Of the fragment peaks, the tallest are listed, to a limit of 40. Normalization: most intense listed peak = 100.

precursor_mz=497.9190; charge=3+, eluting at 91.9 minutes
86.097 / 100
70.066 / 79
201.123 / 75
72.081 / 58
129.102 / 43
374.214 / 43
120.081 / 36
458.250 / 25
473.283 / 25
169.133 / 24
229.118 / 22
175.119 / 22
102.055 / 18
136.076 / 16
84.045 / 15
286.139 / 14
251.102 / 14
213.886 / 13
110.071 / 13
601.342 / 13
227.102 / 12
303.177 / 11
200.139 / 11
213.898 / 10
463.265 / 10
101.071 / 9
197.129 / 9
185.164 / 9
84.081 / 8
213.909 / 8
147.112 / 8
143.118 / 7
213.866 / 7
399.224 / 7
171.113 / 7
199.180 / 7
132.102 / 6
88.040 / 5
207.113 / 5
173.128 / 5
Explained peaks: 175.119: y1, 303.177: y2, 374.214: y3, 473.283: y4, 601.342: y5, 229.118: b2, 286.139: b3, 399.224: b4, 88.040: a1, 201.123: a2, 143.118: LG-CO internal, 171.113: LG internal, 72.081: immonium V, 84.045: immonium E-H2O, 86.097: immonium L/I, 101.071: immonium Q, 102.055: immonium E, 120.081: immonium F
Candidate peptides: {"DLGLFSEEQVAQR": "almost certain"}
Modified residues: none; Elemental formula: C64H102N18O23; Calculated monoisotopic mass: 1490.7365 Da; Error: -0.9 ppm; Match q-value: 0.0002; Species: Cryptococcus neoformans; Neutral mass: 1490.735 Da; Residues whose order the peaks leave open: D1-L2, F5-E8

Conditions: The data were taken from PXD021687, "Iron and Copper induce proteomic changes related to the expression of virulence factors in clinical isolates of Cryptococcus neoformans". Source species: Cryptococcus neoformans VNI. Recorded for this sample: strain: clinical isolate 2807 (VNI); material: cytoplasmic protein extract of yeast cells; medium: minimal medium. The digest was prepared with trypsin. MS instrument: Q Exactive HF.